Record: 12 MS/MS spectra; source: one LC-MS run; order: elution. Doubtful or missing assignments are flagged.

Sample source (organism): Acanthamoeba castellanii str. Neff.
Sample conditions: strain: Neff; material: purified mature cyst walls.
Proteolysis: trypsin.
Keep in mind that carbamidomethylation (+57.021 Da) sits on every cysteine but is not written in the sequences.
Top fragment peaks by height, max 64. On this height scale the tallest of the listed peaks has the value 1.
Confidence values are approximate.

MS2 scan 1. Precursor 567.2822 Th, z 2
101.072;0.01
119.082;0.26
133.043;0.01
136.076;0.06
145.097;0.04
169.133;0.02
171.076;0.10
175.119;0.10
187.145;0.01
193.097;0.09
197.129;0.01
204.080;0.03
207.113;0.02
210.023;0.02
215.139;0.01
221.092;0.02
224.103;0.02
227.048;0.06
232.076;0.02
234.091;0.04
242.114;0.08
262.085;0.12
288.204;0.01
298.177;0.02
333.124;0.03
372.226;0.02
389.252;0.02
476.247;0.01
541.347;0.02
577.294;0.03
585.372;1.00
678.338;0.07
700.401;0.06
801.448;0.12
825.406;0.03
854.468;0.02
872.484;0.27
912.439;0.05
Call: TCATDPVTLR
Conf.: 99%
Other contenders: none
PTMs: only the fixed ones; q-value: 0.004; Termini: one end was not made by the enzyme; Stretches of unproven order: T1-C2, P6-V7
Peak identities: 133.04 = imm. C(cam) | 169.13 = internal PV-CO | 175.12 = y1 | 187.15 = internal TL-CO | 197.13 = internal PV | 204.08 = internal CA-CO | 215.14 = internal TL | 232.08 = internal CA | 234.09 = a2 | 262.09 = b2 | 288.20 = y2 | 298.18 = internal PVT | 333.12 = b3 | 372.23 = y3-NH3 | 389.25 = y3 | 585.37 = y5 | 700.40 = y6 | 801.45 = y7 | 854.47 = y8-H2O | 872.48 = y8

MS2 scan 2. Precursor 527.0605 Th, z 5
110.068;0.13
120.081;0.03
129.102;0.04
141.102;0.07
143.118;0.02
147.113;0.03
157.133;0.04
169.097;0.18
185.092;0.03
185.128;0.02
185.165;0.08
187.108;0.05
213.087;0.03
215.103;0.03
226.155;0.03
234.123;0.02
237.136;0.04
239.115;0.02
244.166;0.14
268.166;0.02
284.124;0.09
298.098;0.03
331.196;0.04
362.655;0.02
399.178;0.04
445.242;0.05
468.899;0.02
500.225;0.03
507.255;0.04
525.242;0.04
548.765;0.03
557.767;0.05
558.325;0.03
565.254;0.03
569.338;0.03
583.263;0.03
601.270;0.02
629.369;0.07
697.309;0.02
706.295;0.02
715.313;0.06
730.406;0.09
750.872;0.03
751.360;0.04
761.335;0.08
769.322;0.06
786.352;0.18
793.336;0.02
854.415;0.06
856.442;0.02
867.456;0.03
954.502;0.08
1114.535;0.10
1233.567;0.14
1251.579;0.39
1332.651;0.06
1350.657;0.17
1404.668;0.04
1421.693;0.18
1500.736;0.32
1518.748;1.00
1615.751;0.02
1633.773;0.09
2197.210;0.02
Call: NFHATN[Deamidated]ALVDPVVHCSHTAINSPK via the M+1 peak
Conf.: 85%
Other contenders: other (15%)
PTMs: deamidation on N6; Stretches of unproven order: N1-H3, A4-V12
Peak identities: 120.08 = imm. F | 129.10 = y1-H2O | 147.11 = y1 | 226.16 = y2-H2O | 234.12 = a2 | 244.17 = y2 | 331.20 = y3 | 399.18 = b3 | 445.24 = y4 | 548.77 = y10-H2O^2 | 557.77 = y10^2 | 558.33 = y5 | 629.37 = y6 | 730.41 = y7 | 867.46 = y8 | 954.50 = y9 | 1114.54 = y10 | 1233.57 = y11-H2O | 1251.58 = y11 | 1332.65 = y12-H2O | 1350.66 = y12

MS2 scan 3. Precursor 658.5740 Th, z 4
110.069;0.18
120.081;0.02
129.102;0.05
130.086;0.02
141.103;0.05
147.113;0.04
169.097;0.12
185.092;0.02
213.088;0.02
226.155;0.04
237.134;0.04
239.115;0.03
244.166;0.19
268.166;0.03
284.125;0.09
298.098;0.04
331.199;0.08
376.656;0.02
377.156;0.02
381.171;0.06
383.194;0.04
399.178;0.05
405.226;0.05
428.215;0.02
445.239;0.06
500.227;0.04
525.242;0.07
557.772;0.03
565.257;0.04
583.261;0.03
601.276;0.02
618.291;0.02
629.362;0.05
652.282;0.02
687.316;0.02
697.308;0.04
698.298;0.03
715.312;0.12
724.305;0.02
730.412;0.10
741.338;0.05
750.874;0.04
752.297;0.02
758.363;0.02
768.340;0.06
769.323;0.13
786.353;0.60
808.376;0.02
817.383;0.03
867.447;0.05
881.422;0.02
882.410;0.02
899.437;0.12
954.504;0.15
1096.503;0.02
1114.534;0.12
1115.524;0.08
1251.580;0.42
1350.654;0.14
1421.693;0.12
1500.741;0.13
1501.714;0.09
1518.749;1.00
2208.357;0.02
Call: NFHATN[Deamidated]ALVDPVVHCSHTAINSPK via the M+1 peak
Conf.: 90%
Other contenders: none
PTMs: deamidation on N6; Stretches of unproven order: N1-H3, A4-V12, A19-I20
Peak identities: 110.07 = imm. H | 120.08 = imm. F | 129.10 = y1-H2O | 130.09 = y1-NH3 | 147.11 = y1 | 226.16 = y2-H2O | 244.17 = y2 | 331.20 = y3 | 381.17 = b3-H2O | 399.18 = b3 | 428.22 = y4-NH3 | 445.24 = y4 | 557.77 = y10^2 | 629.36 = y6 | 730.41 = y7 | 882.41 = b16^2 | 954.50 = y9 | 1114.53 = y10 | 1251.58 = y11 | 1350.65 = y12

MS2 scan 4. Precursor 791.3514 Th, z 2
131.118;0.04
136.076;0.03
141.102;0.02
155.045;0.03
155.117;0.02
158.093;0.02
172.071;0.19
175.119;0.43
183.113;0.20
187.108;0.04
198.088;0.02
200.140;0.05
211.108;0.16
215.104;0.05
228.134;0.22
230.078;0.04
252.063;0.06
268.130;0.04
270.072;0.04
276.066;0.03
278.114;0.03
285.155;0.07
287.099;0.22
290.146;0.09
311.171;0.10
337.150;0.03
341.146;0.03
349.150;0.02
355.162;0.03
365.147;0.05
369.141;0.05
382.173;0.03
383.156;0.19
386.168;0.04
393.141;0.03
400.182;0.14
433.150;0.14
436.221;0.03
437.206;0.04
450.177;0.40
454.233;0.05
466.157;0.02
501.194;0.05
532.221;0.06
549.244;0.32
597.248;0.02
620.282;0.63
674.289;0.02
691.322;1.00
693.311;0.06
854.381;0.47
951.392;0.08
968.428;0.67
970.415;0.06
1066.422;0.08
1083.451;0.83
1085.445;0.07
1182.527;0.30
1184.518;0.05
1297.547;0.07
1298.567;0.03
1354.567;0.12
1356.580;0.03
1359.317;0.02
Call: LNGDVDNYAAVCDR
Conf.: 75%
Other contenders: other (25%)
Peak identities: 136.08 = imm. Y | 158.09 = y1-NH3 | 172.07 = internal NG | 175.12 = y1 | 187.11 = internal DV-CO | 200.14 = a2 | 211.11 = b2-NH3 | 215.10 = internal DV | 228.13 = b2 | 230.08 = internal DN | 268.13 = b3-NH3 | 276.07 = internal CD | 278.11 = internal NY | 285.16 = b3 | 287.10 = internal NGD | 290.15 = y2 | 349.15 = internal NYA | 382.17 = b4-H2O | 383.16 = b4-NH3 | 386.17 = internal NGDV | 393.14 = internal DNY | 400.18 = b4 | 433.15 = y3-NH3 | 450.18 = y3 | 532.22 = y4-NH3 | 549.24 = y4 | 597.25 = b6-NH3 | 620.28 = y5 | 674.29 = y6-NH3 | 691.32 = y6 | 854.38 = y7 | 951.39 = y8-NH3 | 968.43 = y8 | 1066.42 = y9-NH3 | 1083.45 = y9 | 1182.53 = y10 | 1297.55 = y11 | 1354.57 = y12

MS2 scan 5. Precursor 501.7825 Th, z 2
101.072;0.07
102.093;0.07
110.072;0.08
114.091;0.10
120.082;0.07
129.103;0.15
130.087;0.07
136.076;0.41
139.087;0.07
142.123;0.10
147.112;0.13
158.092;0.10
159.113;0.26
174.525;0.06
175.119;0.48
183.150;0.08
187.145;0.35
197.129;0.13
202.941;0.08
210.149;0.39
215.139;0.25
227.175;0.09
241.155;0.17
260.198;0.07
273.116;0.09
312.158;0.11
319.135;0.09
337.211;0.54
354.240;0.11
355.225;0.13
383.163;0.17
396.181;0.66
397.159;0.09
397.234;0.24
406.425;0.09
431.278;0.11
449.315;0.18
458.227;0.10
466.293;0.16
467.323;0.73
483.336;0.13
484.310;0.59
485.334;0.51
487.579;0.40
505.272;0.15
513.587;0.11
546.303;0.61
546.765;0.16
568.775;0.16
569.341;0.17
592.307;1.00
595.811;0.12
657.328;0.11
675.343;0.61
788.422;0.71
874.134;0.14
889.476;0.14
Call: LTLESANVR
Conf.: 99%
Other contenders: none
PTMs: none; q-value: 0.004; Stretches of unproven order: S5-V8
Peak identities: 158.09 = y1-NH3 | 175.12 = y1 | 187.15 = a2 | 197.13 = b2-H2O | 215.14 = b2 | 546.30 = y5 | 657.33 = y6-H2O | 675.34 = y6 | 788.42 = y7 | 889.48 = y8

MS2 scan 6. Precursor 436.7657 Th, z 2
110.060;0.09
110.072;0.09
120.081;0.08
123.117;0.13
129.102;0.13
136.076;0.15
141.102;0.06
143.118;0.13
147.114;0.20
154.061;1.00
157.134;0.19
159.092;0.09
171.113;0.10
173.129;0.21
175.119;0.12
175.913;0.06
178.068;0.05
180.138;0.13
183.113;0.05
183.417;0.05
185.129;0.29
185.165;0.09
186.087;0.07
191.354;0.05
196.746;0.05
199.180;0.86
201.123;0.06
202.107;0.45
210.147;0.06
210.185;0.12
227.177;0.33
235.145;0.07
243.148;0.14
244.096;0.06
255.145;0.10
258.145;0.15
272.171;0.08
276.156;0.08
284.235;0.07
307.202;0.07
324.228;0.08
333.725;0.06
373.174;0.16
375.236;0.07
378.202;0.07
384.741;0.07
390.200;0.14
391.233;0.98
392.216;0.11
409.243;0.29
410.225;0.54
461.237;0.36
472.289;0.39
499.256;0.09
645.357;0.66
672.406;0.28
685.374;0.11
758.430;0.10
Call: ILALANEK via the M+1 peak
Conf.: 99%
Other contenders: none
PTMs: none; Stretches of unproven order: A3-L4
Peak identities: 129.10 = y1-H2O | 147.11 = y1 | 199.18 = a2 | 227.18 = b2 | 258.15 = y2-H2O | 276.16 = y2 | 373.17 = y3-NH3 | 390.20 = y3 | 461.24 = y4 | 645.36 = y6

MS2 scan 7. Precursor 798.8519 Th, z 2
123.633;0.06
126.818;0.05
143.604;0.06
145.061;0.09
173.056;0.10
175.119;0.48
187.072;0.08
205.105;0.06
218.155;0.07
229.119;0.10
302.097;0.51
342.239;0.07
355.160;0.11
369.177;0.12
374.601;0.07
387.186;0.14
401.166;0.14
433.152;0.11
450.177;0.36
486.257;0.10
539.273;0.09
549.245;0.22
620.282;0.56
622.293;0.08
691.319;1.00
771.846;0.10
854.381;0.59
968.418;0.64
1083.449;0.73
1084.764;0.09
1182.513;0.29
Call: LN[Deamidated]GEVDNYAAVCDR
Conf.: 90%
Other contenders: none
PTMs: deamidation on N2; Stretches of unproven order: L1-N2, G3-E4, C12-D13
Peak identities: 145.06 = internal N[Deamidated]G-CO | 173.06 = internal N[Deamidated]G | 175.12 = y1 | 187.07 = internal GE | 229.12 = b2 | 302.10 = internal N[Deamidated]GE | 401.17 = internal N[Deamidated]GEV | 433.15 = y3-NH3 | 450.18 = y3 | 549.25 = y4 | 620.28 = y5 | 691.32 = y6 | 854.38 = y7 | 968.42 = y8 | 1083.45 = y9 | 1182.51 = y10

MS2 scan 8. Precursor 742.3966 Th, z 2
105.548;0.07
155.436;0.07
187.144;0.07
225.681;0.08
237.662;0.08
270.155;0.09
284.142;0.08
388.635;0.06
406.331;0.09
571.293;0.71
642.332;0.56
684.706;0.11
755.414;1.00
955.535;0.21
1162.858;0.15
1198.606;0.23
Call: ATLGADTVLAGPQNR
Conf.: 90%
Other contenders: none
PTMs: none; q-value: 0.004; Stretches of unproven order: A1-L3, G4-D6, T7-V8, G11-R15
Peak identities: 571.29 = y5 | 642.33 = y6 | 755.41 = y7 | 955.54 = y9 | 1198.61 = y12

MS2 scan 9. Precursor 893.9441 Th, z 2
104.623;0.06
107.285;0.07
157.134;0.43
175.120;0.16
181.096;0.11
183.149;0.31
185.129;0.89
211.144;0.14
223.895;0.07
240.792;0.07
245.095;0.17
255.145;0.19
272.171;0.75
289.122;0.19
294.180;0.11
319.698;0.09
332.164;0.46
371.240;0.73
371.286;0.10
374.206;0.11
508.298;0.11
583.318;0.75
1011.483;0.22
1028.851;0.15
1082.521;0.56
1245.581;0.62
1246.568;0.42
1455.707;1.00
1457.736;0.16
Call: AIM[Oxidation]PIYAANNEPDVPR
Conf.: 99%
Other contenders: none
PTMs: oxidation on M3; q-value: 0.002; Termini: one end was not made by the enzyme; Stretches of unproven order: A1-I2, P4-I5, A8-E11, P12-D13
Peak identities: 157.13 = a2 | 175.12 = y1 | 183.15 = internal PI-CO | 185.13 = b2 | 211.14 = internal PI | 245.10 = internal M[Oxidation]P | 255.15 = y2-NH3 | 272.17 = y2 | 332.16 = b3 | 371.24 = y3 | 374.21 = internal PIY | 583.32 = y5 | 1011.48 = y9 | 1082.52 = y10 | 1245.58 = y11 | 1455.71 = y13

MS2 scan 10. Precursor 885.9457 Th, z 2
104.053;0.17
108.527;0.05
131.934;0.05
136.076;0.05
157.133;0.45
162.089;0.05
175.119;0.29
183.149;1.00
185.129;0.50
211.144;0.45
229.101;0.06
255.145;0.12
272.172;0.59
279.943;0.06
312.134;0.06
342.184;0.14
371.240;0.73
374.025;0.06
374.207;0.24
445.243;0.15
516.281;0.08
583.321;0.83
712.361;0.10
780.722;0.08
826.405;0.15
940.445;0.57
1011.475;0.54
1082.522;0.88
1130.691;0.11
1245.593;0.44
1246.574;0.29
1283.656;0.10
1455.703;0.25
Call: AIMPIYAANNEPDVPR
Conf.: 99%
Other contenders: none
PTMs: none; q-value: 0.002; Termini: one end was not made by the enzyme; Stretches of unproven order: A1-I2, M3-I5, P12-D13
Peak identities: 104.05 = imm. M | 136.08 = imm. Y | 157.13 = a2 | 175.12 = y1 | 183.15 = internal PI-CO | 185.13 = b2 | 211.14 = internal PI | 229.10 = internal MP | 255.15 = y2-NH3 | 272.17 = y2 | 342.18 = internal IMP | 371.24 = y3 | 374.21 = internal PIY | 445.24 = internal PIYA | 516.28 = internal PIYAA | 583.32 = y5 | 712.36 = y6 | 826.41 = y7 | 940.45 = y8 | 1011.48 = y9 | 1082.52 = y10 | 1245.59 = y11

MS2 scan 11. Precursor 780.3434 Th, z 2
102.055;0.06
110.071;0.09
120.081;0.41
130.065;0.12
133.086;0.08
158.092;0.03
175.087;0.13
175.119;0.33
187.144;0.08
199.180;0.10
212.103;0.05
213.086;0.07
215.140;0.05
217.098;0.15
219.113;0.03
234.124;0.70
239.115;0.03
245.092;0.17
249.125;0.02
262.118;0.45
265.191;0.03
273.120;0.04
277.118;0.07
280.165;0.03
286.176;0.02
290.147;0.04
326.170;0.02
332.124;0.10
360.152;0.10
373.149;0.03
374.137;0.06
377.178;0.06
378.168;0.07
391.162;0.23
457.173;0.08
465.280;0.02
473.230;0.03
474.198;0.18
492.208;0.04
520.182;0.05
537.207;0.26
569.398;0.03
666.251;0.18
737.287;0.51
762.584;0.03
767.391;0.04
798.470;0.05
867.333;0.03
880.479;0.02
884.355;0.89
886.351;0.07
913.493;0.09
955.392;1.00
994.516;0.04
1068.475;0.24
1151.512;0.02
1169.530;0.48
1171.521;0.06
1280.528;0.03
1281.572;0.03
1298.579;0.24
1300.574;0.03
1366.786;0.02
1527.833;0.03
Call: NFETLAFAECSDR
Conf.: 75%
Other contenders: other (25%)
Peak identities: 102.06 = imm. E | 120.08 = imm. F | 158.09 = y1-NH3 | 175.12 = y1 | 187.14 = internal TL-CO | 215.14 = internal TL | 219.11 = internal AF | 234.12 = a2 | 245.09 = b2-NH3 | 249.13 = internal FE-CO | 262.12 = b2 | 273.12 = y2-NH3 | 277.12 = internal FE | 286.18 = internal TLA | 290.15 = y2 | 360.15 = y3-NH3 | 373.15 = b3-H2O | 374.14 = b3-NH3 | 377.18 = y3 | 378.17 = internal FET | 391.16 = b3 | 474.20 = b4-H2O | 492.21 = b4 | 520.18 = y4-NH3 | 537.21 = y4 | 666.25 = y5 | 737.29 = y6 | 867.33 = y7-NH3 | 884.36 = y7 | 955.39 = y8 | 1068.48 = y9 | 1151.51 = y10-H2O | 1169.53 = y10 | 1298.58 = y11

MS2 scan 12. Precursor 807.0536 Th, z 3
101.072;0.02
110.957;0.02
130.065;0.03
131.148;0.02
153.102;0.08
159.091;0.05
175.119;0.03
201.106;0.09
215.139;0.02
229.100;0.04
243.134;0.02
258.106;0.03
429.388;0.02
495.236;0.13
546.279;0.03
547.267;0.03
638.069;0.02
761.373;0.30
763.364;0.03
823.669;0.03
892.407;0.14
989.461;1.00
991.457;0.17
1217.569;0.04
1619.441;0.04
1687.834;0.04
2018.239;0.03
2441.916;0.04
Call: IEQSLGSAWN[Deamidated]GAGGVPMSQWNAR via the M+2 peak
Conf.: 65%
Other contenders: IEQSLGSAWNGAGGVPMSQWNAR via the M+3 peak (20%); other (15%)
The 1 Da shift has two readings: isotope or deamidation.
Peak identities (top candidate): 101.07 = imm. Q | 159.09 = imm. W | 175.12 = y1 | 201.11 = internal PM-CO | 215.14 = a2 | 229.10 = internal PM | 243.13 = b2 | 258.11 = internal EQ | 495.24 = y8^2 | 546.28 = y4 | 761.37 = y6 | 892.41 = y7 | 989.46 = y8